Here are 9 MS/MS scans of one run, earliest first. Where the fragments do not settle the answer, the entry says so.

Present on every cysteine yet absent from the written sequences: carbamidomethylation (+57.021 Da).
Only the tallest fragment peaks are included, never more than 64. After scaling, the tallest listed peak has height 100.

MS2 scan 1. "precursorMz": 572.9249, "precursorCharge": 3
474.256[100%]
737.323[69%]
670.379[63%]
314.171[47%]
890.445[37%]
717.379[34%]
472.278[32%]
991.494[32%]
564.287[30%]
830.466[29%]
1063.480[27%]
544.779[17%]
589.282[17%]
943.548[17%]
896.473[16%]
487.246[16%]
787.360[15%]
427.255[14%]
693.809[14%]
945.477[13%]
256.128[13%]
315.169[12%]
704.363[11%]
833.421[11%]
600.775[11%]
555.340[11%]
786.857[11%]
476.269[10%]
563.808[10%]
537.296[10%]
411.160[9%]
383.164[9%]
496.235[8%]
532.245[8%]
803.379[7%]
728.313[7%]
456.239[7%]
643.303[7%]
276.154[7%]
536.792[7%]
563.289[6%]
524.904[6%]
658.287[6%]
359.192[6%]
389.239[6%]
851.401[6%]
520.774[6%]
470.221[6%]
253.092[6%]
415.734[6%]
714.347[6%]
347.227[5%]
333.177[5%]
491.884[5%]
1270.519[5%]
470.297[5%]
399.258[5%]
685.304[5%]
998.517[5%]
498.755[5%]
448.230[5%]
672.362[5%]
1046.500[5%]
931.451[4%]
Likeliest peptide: GSVSADHPDHAFYEGK, very high, 99%
PTMs: none
Precursor error: -0.6 ppm
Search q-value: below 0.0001
Protein: Acyl-CoA dehydrogenase (MXAN_4671, Q1D3D6)
Organism: Myxococcus xanthus
Annotated peaks: y13++ (737.323) | y9+ (1063.480) | y14++ 13C (787.360) | y12++ (693.809) | y3-H2O+ (315.169) | y10++ (600.775) | y14++ (786.857) | internal SADH (411.160) | y4+ (496.235) | y9++ (532.245) | y13-H2O++ (728.313) | y5+ (643.303) | y14+++ (524.904) | y11++ (658.287) | y7+ (851.401) | y6+ (714.347) | y3+ (333.177) | y13+++ (491.884) | y12-NH3++ (685.304)
Probable second peptide in the scan: AELLKDPETK [z=2] - b3+ (314.171) | b4+ (427.255) | y4+ (474.256) | y5+ (589.282) | b6+ (670.379) | y6+ (717.379) | y7+ (830.466) | b8+ (896.473) | y8+ (943.548)

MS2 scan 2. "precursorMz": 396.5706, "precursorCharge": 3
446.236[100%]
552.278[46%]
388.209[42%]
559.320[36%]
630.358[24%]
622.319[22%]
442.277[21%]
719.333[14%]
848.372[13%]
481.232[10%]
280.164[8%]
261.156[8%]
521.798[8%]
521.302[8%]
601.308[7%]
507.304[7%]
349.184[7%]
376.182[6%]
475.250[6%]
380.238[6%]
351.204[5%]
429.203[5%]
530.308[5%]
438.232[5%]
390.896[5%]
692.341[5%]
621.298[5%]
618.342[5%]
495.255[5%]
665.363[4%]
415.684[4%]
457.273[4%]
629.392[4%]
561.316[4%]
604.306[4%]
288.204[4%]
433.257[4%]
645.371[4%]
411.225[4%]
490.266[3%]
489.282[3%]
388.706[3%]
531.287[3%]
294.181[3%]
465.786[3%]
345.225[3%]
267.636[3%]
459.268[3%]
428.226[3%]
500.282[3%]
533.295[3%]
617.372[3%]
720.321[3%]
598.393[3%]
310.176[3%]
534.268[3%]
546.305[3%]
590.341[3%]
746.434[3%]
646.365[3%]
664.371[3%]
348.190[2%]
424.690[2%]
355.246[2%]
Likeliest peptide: RYLQGKPGIR, high, 90%
PTMs: none
Precursor error: -2.9 ppm
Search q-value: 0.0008
Protein: Succinate--CoA ligase [ADP-forming] subunit alpha (sucD, Q1D6I8)
Organism: Myxococcus xanthus
Annotated peaks: y4+ (442.277) | b5-NH3+ (601.308) | b9++ (507.304) | p-NH3+++ (390.896) | b5+ (618.342) | b4+ (561.316) | y2+ (288.204) | b3+ (433.257) | y3+ (345.225) | a5+ (590.341) | b6+ (746.434)
Probable second peptide in the scan: YALPSSR [z=2] - b3+ (348.190) | y3+ (349.184) | y4+ (446.236) | y5+ (559.320) | y6+ (630.358)

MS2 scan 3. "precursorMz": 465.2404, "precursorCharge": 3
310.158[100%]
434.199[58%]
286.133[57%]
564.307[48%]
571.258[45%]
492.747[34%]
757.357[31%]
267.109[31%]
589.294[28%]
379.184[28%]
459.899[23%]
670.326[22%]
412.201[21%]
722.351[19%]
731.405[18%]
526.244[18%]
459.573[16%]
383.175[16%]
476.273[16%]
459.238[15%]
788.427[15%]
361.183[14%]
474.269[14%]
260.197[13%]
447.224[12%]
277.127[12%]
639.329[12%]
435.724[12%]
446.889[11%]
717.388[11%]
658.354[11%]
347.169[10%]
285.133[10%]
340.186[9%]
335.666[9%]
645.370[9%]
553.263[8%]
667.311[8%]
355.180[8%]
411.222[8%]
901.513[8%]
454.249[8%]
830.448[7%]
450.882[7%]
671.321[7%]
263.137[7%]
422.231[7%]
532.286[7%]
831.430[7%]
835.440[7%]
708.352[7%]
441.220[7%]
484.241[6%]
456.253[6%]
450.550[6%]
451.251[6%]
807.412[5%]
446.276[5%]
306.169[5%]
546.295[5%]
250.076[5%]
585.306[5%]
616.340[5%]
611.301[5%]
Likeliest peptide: EHPEIAKDIEGR, very high, 99%
PTMs: none
Precursor error: -0.3 ppm
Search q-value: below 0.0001
Annotated peaks: y10++ (564.307) | b2+ (267.109) | y5+ (589.294) | p-H2O+++ 13C (459.573) | p-H2O+++ (459.238) | y7+ (788.427) | y3+ (361.183) | y4+ (474.269) | y6+ (717.388) | internal PEI (340.186) | internal PEIA (411.222) | y8+ (901.513) | y4-H2O+ (456.253)

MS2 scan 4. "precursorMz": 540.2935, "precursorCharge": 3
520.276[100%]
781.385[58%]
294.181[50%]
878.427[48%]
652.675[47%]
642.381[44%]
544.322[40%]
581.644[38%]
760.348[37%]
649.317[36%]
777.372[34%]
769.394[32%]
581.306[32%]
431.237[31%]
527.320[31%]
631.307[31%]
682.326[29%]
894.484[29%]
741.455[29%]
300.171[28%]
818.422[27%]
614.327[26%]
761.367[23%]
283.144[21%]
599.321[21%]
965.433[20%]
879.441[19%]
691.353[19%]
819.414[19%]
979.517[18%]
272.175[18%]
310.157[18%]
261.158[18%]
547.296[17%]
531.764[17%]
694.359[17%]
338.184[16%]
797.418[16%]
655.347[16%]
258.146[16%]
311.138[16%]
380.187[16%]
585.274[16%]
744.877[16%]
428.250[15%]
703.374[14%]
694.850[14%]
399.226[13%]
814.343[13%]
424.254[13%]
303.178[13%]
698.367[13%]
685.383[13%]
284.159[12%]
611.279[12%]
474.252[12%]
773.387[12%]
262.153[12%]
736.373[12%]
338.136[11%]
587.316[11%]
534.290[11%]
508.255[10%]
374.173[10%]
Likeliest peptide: TLKELGVTQEPEFK, high, 90%
PTMs: none
Precursor error: -1.7 ppm
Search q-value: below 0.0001
Protein: Carbamoyl phosphate synthase large chain (carB, Q1D6Y8)
Organism: Myxococcus xanthus
Annotated peaks: y4+ (520.276) | y2+ (294.181) | y7+ (878.427) | b6+ (642.381) | y6-NH3+ (760.348) | y5+ (649.317) | y6+ (777.372) | y5-H2O+ (631.307) | b7+ (741.455) | y12-NH3++ (694.359) | internal GVT (258.146) | y6-H2O++ (380.187) | internal KELG (428.250) | internal ELGV (399.226) | p-H2O+++ (534.290) | internal PEF (374.173)

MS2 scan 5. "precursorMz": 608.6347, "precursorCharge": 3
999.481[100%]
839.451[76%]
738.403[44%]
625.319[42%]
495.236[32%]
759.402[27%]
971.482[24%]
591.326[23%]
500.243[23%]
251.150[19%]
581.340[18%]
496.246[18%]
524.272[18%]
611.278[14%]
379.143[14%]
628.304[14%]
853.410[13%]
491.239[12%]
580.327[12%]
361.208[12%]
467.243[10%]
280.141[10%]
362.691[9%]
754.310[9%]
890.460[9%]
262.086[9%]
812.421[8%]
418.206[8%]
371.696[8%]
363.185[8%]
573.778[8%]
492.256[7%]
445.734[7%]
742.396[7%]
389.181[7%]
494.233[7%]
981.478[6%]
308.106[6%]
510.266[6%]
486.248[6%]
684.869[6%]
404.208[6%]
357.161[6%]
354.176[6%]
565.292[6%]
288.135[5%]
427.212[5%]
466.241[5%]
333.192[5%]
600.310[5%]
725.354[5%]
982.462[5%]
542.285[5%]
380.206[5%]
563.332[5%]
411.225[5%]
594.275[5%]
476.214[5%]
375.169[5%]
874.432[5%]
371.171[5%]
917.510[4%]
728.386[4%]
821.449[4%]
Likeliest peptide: QVRDEPQPDPESIWK, high, 90%
PTMs: none
Precursor error: -1.5 ppm
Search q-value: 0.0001
Annotated peaks: y6+ (759.402) | y8+ (971.482) | b5-NH3+ (611.278) | b5+ (628.304) | b7+ (853.410) | b7-H2O++ (418.206) | y6-NH3++ (371.696) | b6++ (363.185) | y8++ (486.248) | b6-H2O++ (354.176) | b7++ (427.212) | y2+ (333.192) | a5+ (600.310) | b6+ (725.354) | y6++ (380.206) | y7+ (874.432)
Probable second peptide in the scan: AFCTLTYDVK [z=2] - y3+ (361.208) | b3+ (379.143) | y4+ (524.272) | y5+ (625.319) | y6+ (738.403) | y7+ (839.451) | y8+ (999.481)

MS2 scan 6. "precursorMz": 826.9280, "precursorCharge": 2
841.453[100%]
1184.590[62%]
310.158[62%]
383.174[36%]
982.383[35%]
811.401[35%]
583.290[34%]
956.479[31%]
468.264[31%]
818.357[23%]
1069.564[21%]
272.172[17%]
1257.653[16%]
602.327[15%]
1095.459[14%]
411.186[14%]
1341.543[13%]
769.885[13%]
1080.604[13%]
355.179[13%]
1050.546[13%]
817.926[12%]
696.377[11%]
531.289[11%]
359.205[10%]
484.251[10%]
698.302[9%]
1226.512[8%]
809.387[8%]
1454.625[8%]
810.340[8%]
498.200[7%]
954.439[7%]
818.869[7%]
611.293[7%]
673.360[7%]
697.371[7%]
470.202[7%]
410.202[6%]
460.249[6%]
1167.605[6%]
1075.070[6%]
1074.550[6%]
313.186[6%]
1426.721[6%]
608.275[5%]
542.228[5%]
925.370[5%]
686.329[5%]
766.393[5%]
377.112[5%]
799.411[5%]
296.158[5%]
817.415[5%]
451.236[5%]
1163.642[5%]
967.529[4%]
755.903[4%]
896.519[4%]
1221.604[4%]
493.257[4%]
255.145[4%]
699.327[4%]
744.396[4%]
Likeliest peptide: VGGSNRDLPEGWIPR, low, 60%
Annotated peaks: y2+ (272.172) | p-H2O++ (817.926) | b7+ (686.329) | b8+ (799.411) | y8+ (967.529) | y2-NH3+ (255.145)

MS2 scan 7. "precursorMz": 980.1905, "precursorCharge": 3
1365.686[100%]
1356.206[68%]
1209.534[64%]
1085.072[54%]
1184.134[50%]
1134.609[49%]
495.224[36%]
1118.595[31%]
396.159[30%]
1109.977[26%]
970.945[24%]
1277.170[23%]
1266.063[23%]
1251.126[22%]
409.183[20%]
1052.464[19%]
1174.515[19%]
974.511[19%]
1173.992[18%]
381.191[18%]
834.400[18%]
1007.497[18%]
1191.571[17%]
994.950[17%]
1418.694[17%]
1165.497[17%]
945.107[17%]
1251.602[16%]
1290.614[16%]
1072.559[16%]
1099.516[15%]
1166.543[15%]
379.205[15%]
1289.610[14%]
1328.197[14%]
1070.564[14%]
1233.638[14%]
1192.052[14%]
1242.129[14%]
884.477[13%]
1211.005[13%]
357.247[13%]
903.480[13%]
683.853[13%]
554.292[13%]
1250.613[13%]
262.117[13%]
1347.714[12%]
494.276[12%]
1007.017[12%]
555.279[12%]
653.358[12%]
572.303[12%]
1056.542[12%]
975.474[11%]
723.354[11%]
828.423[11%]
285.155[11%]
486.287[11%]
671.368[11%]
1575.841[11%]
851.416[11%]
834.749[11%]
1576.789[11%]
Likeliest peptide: VQGTSVVVGVTQHAQESLGDVVYVELPK, high, 90%
PTMs: none
Precursor error: +1.7 ppm
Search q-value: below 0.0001
Protein: Glycine cleavage system H protein (gcvH, Q1D7X3)
Organism: Myxococcus xanthus
Annotated peaks: y26++ (1356.206) | y20++ (1085.072) | y22++ (1184.134) | y21++ (1134.609) | y10+ (1118.595) | y24++ (1277.170) | p-NH3+++ (974.511) | y3+ (357.247) | b6-H2O+ (554.292) | y26-NH3++ (1347.714) | y18++ (1007.017) | b6-NH3+ (555.279) | b7-H2O+ (653.358) | b6+ (572.303) | y19++ (1056.542) | b3+ (285.155) | y4+ (486.287) | b7+ (671.368) | y14+ (1575.841)

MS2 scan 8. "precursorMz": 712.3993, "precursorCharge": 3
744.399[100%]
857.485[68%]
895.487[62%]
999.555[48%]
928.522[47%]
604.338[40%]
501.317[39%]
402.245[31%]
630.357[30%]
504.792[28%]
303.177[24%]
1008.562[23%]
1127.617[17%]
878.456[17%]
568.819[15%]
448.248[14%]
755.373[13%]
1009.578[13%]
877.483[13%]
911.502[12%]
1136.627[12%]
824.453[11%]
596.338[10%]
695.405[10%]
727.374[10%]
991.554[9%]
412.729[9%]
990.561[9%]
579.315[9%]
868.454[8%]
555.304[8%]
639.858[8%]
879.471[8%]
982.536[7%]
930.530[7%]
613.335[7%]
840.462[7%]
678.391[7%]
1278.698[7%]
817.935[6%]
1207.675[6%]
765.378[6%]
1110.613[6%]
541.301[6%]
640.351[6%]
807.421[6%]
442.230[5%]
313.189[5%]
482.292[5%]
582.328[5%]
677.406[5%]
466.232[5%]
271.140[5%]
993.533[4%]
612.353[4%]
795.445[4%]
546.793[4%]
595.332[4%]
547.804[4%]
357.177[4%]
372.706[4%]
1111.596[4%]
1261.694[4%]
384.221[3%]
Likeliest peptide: LTGPLNVEALQAALNEVVQR, very high, 99%
PTMs: none
Precursor error: +0.7 ppm
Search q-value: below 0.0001
Protein: Non-ribosomal peptide synthetase/polyketide synthase (MXAN_3779, Q1D5W2)
Organism: Myxococcus xanthus
Annotated peaks: y6+ (744.399) | y7+ (857.485) | b9+ (895.487) | y9+ (999.555) | y8+ (928.522) | y4+ (501.317) | y3+ (402.245) | y5+ (630.357) | y2+ (303.177) | b10+ (1008.562) | y10+ (1127.617) | b9-NH3+ (878.456) | b9-H2O+ (877.483) | y8-NH3+ (911.502) | b11+ (1136.627) | b8+ (824.453) | b6+ (596.338) | b7+ (695.405) | y6-NH3+ (727.374) | b10-NH3+ (991.554) | b10-H2O+ (990.561) | b6-NH3+ (579.315) | y10-H2O++ (555.304) | y9-NH3+ (982.536) | y5-NH3+ (613.335) | y7-NH3+ (840.462) | b7-NH3+ (678.391) | b13+ (1278.698) | b12+ (1207.675) | b8-NH3+ (807.421) | internal EALQ (442.230) | internal ALQ (313.189) | b5+ (482.292) | b7-H2O+ (677.406) | internal QAA (271.140) | y5-H2O+ (612.353) | internal LNE (357.177) | y6++ (372.706) | b13-NH3+ (1261.694) | internal ALQA (384.221)

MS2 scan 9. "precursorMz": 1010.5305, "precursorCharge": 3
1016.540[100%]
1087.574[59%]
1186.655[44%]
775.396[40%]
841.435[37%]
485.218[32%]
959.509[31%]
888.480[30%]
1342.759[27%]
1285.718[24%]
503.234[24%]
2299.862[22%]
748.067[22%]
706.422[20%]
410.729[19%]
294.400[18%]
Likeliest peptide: ACGLTPAAVSGFGVGALSAGVVAGALSVEDAVR, high, 90%
PTMs: only the fixed ones
Precursor error: +1.5 ppm
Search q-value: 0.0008
Protein: Polyketide synthase type I (MXAN_4300, Q1D4E8)
Organism: Myxococcus xanthus
Annotated peaks: y10+ (1016.540) | y11+ (1087.574) | y12+ (1186.655) | y7+ (775.396) | b9+ (841.435) | b5-H2O+ (485.218) | y9+ (959.509) | y8+ (888.480) | y14+ (1342.759) | y13+ (1285.718) | b5+ (503.234)

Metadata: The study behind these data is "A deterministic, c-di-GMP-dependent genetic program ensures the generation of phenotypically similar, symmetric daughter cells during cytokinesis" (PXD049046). The biological source of the sample is Myxococcus xanthus. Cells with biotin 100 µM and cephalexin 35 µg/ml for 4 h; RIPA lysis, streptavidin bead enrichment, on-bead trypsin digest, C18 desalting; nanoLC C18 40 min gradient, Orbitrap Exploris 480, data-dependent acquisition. Proteins were proteolysed with trypsin. Measured on Orbitrap Exploris 480 (HCD).